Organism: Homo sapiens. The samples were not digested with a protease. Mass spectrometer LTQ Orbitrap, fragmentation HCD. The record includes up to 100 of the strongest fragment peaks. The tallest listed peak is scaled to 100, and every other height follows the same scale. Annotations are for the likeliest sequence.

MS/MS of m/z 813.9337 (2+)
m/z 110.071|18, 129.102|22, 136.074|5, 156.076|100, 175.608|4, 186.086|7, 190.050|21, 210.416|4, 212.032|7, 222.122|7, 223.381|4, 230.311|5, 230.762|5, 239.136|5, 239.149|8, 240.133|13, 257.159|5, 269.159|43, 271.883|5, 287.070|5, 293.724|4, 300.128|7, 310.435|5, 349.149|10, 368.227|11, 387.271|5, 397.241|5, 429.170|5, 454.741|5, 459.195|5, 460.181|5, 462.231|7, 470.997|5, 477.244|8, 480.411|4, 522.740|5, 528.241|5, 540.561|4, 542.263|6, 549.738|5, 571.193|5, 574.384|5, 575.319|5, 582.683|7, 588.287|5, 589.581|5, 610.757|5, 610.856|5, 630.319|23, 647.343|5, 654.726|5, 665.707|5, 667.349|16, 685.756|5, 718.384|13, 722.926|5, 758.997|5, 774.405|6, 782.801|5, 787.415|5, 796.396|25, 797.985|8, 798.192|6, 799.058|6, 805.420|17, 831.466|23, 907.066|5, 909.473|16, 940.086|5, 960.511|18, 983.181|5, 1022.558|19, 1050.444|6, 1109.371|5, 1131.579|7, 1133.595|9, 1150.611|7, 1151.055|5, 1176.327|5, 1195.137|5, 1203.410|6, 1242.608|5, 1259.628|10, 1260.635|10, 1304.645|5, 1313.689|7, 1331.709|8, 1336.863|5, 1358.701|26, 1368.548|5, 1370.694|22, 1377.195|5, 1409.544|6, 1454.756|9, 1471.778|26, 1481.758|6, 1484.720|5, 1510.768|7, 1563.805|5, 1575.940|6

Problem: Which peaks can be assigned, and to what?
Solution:
156.076: y1
269.159: y2
368.227: y3
667.349: y6
796.396: y7
909.473: y8
1022.558: y9
1150.611: y10
1313.689: y11
1370.694: y12
257.159: b2
477.244: b4
718.384: b6
831.466: b7
960.511: b8
1131.579: b10
1259.628: b11
630.319: b11++
1358.701: b12
1471.778: b13
1133.595: y10-NH3
239.149: b2-H2O
240.133: b2-NH3
1242.608: b11-NH3
1454.756: b13-NH3
805.420: precursor-NH3++
186.086: internal QG
300.128: internal GNQ
349.149: internal QGY
429.170: internal EGNQ
462.231: internal GYQL
110.071: imm(H)
136.074: imm(Y)
1260.635: b11 isotope

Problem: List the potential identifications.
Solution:
1. KQGYQLIEGNQVLH: confident, 99%

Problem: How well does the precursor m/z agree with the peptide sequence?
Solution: The error is +0.2 ppm relative to the theoretical m/z of 813.9336.

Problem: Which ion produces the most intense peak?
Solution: The signal at m/z 156.076 is annotated y1: the last residue (H), charge 1+.

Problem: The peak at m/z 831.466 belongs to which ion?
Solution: m/z 831.466 represents b7, namely the first 7 residues (KQGYQLI), charge 1+.

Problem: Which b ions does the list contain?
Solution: b2, b4, b6, b7, b8, b10, b11, b12 and b13.